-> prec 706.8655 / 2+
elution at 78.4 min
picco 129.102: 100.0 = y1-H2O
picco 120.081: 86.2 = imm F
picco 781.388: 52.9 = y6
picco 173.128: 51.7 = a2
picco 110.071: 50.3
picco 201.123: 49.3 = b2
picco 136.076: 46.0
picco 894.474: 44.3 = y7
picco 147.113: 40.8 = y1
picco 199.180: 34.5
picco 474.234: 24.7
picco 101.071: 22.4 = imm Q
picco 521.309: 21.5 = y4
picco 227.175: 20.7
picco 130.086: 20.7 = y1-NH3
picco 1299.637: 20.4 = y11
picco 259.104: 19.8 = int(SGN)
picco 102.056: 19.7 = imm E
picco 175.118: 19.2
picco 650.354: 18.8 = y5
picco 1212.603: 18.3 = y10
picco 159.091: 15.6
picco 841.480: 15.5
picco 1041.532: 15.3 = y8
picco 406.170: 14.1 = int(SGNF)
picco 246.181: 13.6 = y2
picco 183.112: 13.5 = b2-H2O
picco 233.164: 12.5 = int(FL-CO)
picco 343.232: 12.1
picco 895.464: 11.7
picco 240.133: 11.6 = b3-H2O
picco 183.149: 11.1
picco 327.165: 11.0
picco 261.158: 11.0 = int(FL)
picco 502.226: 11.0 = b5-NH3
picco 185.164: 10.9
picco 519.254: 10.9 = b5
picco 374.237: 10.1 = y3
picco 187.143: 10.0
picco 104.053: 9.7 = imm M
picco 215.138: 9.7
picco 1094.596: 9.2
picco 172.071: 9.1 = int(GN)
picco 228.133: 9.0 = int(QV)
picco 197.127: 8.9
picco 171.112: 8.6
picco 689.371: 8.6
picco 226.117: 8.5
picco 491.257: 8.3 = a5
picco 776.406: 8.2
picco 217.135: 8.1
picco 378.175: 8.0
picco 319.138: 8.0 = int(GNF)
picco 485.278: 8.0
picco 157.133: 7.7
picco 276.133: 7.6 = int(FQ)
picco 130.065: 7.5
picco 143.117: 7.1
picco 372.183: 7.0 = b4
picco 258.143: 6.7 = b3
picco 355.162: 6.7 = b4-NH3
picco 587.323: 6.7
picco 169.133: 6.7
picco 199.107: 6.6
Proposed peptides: {"ISGNFLMEFQVK": "99%"}
PTMs: none | Calculated mass: 1411.7170 Da | Mass error: -0.4 ppm | Explained intensity: 65% | Bond coverage: 11 of 11 | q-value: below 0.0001 | Source protein: Poly(A) RNA polymerase, mitochondrial (MTPAP, Q9NVV4) | Location: 261-272 | Taxon: Homo sapiens | Neutral mass: 1411.716 Da | Order taken from the database: none

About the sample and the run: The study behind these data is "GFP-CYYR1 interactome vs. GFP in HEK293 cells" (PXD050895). Organism(s): Homo sapiens. Sample conditions: strain: HEK293; material: cell lysate; extract: GFP-Trap affinity pull-down. Protease: trypsin. Measured on Q Exactive HF-X (HCD).